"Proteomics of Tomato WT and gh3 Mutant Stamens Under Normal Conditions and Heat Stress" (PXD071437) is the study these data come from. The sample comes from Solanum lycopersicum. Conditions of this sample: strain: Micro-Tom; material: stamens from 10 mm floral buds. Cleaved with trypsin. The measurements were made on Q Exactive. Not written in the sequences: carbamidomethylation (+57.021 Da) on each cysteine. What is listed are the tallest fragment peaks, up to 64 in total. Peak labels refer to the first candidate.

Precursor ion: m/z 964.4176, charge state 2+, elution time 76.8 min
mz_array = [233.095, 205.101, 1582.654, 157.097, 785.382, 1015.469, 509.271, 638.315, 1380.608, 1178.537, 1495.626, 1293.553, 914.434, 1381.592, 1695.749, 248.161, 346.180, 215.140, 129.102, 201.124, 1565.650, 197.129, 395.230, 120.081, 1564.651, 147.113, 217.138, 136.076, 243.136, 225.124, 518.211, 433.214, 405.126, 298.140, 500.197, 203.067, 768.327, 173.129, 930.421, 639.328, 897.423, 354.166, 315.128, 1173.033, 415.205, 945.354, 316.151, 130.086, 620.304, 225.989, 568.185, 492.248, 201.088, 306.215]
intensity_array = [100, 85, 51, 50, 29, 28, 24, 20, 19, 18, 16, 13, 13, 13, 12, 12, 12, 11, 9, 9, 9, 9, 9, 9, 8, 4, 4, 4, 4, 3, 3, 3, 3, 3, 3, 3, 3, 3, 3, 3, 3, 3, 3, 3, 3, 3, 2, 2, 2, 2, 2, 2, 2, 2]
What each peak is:
y1: 147.113
y2: 248.161
y3: 395.230
y4: 509.271
y5: 638.315
y6: 785.382
y7: 914.434
y8: 1015.469
y9: 1178.537
y10: 1293.553
y11: 1380.608
y12: 1495.626
y13: 1582.654
y14: 1695.749
b2: 233.095
b3: 346.180
b4: 433.214
y1-H2O: 129.102
y1-NH3: 130.086
y4-NH3: 492.248
y5-H2O: 620.304
y13-H2O: 1564.651
b4-H2O: 415.205
a2: 205.101
internal-IS-CO: 173.129
internal-IS: 201.124
internal-SD: 203.067
internal-ISD-H2O: 298.140
internal-ISD: 316.151
internal-SDSD: 405.126
imm(F): 120.081
imm(Y): 136.076
y13-H2O isotope: 1565.650
Leading candidate: TMISDSDYTEFENFTK
Confidence: 99%
Other possibilities: none found
Precursor error: +0.7 ppm
Explained intensity: 81%
Bond coverage: 14 of 15
Neutral mass: 1926.821 Da
Residues whose order the peaks leave open: T1-M2